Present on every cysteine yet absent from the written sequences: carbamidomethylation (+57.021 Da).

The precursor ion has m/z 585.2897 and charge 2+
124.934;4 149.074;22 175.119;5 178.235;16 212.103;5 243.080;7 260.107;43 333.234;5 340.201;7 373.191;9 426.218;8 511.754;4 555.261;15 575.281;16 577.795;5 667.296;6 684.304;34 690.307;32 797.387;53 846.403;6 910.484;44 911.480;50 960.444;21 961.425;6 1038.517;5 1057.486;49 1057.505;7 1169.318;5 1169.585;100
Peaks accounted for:
175.119: y1+
243.080: b2-NH3+
260.107: b2+
373.191: b3+
426.218: y3+
555.261: y4+
684.304: y5+
797.387: y6+
910.484: y7+
911.480: y7+ M+1
1038.517: y8+
Sequence: MQILEEHNR (99%)
PTMs: none; Molecular formula: C48H80N16O16S; Calculated monoisotopic mass: 1168.5659 Da; Bonds covered: 7 of 8; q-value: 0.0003; Precursor neutral mass: 1168.565 Da; Residues the ladder does not order: H7-N8

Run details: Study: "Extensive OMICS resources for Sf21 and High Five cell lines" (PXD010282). Species listed for the study: Spodoptera frugiperda and Trichoplusia ni. Protease used: trypsin. Fragment m/z values are singly charged equivalents where a charge could be assigned, and as recorded otherwise.